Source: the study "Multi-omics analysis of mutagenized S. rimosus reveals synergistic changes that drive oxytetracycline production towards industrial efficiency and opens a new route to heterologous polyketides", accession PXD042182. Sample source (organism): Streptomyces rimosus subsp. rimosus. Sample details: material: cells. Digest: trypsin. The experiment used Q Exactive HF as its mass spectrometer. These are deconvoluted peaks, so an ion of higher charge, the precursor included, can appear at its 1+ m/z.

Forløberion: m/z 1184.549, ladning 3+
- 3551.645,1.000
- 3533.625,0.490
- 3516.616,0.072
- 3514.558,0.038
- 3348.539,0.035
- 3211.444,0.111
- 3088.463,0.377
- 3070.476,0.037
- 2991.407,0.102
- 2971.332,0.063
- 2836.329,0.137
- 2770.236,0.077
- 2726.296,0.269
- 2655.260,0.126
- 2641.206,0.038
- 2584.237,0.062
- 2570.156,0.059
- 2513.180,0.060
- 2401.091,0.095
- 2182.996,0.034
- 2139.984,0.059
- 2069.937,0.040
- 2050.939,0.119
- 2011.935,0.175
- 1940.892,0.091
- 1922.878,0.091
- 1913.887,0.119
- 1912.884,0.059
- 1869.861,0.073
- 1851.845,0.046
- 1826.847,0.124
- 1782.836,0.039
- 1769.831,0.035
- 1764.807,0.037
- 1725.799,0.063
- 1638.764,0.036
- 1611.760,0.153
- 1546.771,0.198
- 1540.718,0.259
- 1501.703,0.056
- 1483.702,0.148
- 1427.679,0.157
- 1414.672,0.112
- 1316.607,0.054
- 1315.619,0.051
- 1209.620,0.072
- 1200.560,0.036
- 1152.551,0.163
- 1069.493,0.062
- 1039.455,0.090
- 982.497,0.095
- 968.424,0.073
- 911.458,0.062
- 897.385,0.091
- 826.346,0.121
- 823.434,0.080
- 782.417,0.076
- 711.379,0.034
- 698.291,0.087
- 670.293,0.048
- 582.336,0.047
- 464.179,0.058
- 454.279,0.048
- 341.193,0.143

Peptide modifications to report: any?
Yes, the peptide is modified: carbamidomethylation on C24.

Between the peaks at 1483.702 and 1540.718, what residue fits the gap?
Observed difference: 57.016. Matching residue: glycine (G). Residue mass: 57.021.

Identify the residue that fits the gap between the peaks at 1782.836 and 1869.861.
For a gap of 87.025, the match is serine (S), with residue mass 87.032.

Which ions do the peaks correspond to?
  341.19 y3 +HGK
  454.28 y4 +L
  582.34 y5 +Q
  711.38 y6 +E
  782.42 y7 +A
  911.46 y8 +E
  982.50 y9 +A
  1209.62 y12 +GGL
  1483.70 y15 +GGC[Carbamidomethyl]
  1540.72 y16 +G
  1611.76 y17 +A
  1769.83 y19 +SA
  1826.85 y20 +G
  1913.89 y21 +S
  2050.94 y22 +H
  1069.49 y23(2+) +S
  1200.56 y25(2+) +YV
  2513.18 y26 +L
  2584.24 y27 +A
  2655.26 y28 +A
  2726.30 y29 +A
  1427.68 y30(2+) +Q
  2991.41 y31 +H
  3088.46 y32 +P
  464.18 b4
  698.29 b6 +PH
  826.35 b7 +Q
  897.39 b8 +A
  968.42 b9 +A
  1039.46 b10 +A
  1152.55 b11 +L
  1315.62 b12 +Y
  1414.67 b13 +V
  1501.70 b14 +S
  1638.76 b15 +H
  1725.80 b16 +S
  1782.84 b17 +G
  1869.86 b18 +S
  1940.89 b19 +A
  2011.94 b20 +A
  2183.00 b23 +GGG
  2570.16 b27
  2641.21 b28 +A
  2770.24 b29 +E
  3211.44 b33
  3348.54 b34 +H
  2836.33 y30-H2O
  3070.48 y32-H2O
  1764.81 b17-H2O
  1851.85 b18-H2O
  1922.88 b19-H2O
  670.29 a6
  3551.65 parent

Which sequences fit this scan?
#1 YGENPHQAAALYVSHSGSAAGGGC[Carbamidomethyl]GGLAEAEQLHGK [0.99]

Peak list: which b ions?
b4, b6, b7, b8, b9, b10, b11, b12, b13, b14, b15, b16, b17, b18, b19, b20, b23, b27, b28, b29, b33 and b34.

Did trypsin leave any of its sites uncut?
Zero missed sites.